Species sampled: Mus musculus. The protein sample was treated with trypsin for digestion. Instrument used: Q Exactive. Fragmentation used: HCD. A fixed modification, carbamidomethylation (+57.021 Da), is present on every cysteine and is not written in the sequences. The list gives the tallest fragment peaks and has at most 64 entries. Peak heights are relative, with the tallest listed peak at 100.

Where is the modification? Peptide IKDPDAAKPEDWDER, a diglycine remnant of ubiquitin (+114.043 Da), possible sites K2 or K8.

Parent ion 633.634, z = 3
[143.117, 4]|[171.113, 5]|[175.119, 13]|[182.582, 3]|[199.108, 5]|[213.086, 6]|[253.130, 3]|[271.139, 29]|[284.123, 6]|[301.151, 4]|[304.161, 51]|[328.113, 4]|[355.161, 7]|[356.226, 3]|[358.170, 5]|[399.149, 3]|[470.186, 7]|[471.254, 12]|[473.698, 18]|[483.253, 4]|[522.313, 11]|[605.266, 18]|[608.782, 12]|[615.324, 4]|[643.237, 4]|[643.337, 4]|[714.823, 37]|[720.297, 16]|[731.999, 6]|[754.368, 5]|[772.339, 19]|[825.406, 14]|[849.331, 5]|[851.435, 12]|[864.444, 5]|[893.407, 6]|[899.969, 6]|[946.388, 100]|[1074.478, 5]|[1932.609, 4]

Ion evidence (y12++ at 714.823, y13++ at 772.339 and b7 at 825.406) fits K2, not K8. It sits on K2: IK[GG]DPDAAKPEDWDER.

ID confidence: almost certain
Identified fragments: 175.119 -> y1, 213.086 -> internal-DP, 284.123 -> internal-PDA, 304.161 -> y2, 328.113 -> internal-DPD, 355.161 -> internal-PDAA, 356.226 -> b2, 358.170 -> internal-K[GG]D, 399.149 -> internal-DPDA, 471.254 -> b3, 473.698 -> y7++, 483.253 -> internal-PDAAK, 605.266 -> y4, 608.782 -> y10++, 643.237 -> internal-PEDWD, 714.823 -> y12++, 720.297 -> y5, 754.368 -> b6, 772.339 -> y13++, 825.406 -> b7, 849.331 -> y6, 893.407 -> y14++, 946.388 -> y7, 1074.478 -> y8